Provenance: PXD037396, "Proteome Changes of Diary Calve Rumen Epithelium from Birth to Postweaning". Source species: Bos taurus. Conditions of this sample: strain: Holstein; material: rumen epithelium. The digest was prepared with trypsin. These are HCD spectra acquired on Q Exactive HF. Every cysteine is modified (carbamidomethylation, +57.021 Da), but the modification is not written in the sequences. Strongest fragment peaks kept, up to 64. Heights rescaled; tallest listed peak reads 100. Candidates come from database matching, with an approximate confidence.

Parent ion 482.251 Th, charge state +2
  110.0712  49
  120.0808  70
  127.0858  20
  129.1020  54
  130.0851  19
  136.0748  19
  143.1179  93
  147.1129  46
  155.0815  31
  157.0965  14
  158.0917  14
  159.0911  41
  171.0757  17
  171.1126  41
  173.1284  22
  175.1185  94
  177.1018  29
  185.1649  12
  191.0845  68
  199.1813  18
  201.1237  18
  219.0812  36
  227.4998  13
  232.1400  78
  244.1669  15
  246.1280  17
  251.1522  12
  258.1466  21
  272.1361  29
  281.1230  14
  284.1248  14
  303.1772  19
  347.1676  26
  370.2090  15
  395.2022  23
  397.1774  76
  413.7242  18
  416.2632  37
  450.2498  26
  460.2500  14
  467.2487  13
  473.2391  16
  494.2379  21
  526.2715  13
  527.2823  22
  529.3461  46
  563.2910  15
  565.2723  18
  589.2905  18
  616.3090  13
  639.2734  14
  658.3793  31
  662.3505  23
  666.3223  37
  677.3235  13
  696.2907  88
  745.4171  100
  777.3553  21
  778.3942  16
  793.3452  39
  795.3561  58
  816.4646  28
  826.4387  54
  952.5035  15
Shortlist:
  M[+15.9949]ASELLQR: secure
PTMs: oxidation on M1
Elemental formula: C39H70N12O14S
Theoretical neutral mass: 962.4855 Da
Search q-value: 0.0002
Protein match: glucuronosyltransferase (UGT1A6, A0AAA9T4Q6)
Position in protein: 254-261
Taxon: Bos taurus
Measured neutral mass: 962.487 Da
Residues the ladder does not order: none
Fragment assignments:
  110.0712  49 (none)
  120.0808  70 (none)
  127.0858  20 (none)
  129.1020  54 (none)
  130.0851  19 (none)
  136.0748  19 (none)
  143.1179  93 (none)
  147.1129  46 (none)
  155.0815  31 (b2-CH4SO)
  157.0965  14 (none)
  158.0917  14 (y1-NH3)
  159.0911  41 (none)
  171.0757  17 (none)
  171.1126  41 (none)
  173.1284  22 (none)
  175.1185  94 (y1)
  177.1018  29 (none)
  185.1649  12 (none)
  191.0845  68 (a2)
  199.1813  18 (none)
  201.1237  18 (none)
  219.0812  36 (b2)
  227.4998  13 (none)
  232.1400  78 (none)
  244.1669  15 (none)
  246.1280  17 (none)
  251.1522  12 (none)
  258.1466  21 (none)
  272.1361  29 (none)
  281.1230  14 (none)
  284.1248  14 (none)
  303.1772  19 (y2)
  347.1676  26 (none)
  370.2090  15 (none)
  395.2022  23 (none)
  397.1774  76 (none)
  413.7242  18 (none)
  416.2632  37 (y3)
  450.2498  26 (p-CH4SO++)
  460.2500  14 (none)
  467.2487  13 (none)
  473.2391  16 (p-H2O++)
  494.2379  21 (none)
  526.2715  13 (none)
  527.2823  22 (none)
  529.3461  46 (y4)
  563.2910  15 (none)
  565.2723  18 (none)
  589.2905  18 (none)
  616.3090  13 (none)
  639.2734  14 (none)
  658.3793  31 (y5)
  662.3505  23 (none)
  666.3223  37 (none)
  677.3235  13 (none)
  696.2907  88 (none)
  745.4171  100 (y6)
  777.3553  21 (none)
  778.3942  16 (none)
  793.3452  39 (none)
  795.3561  58 (none)
  816.4646  28 (y7)
  826.4387  54 (none)
  952.5035  15 (none)
Further peaks fit a co-eluting peptide: GIPGEDGYR (2+), giving b2 171.1126, y3 395.2022, y5 639.2734, y6 696.2907, y7 793.3452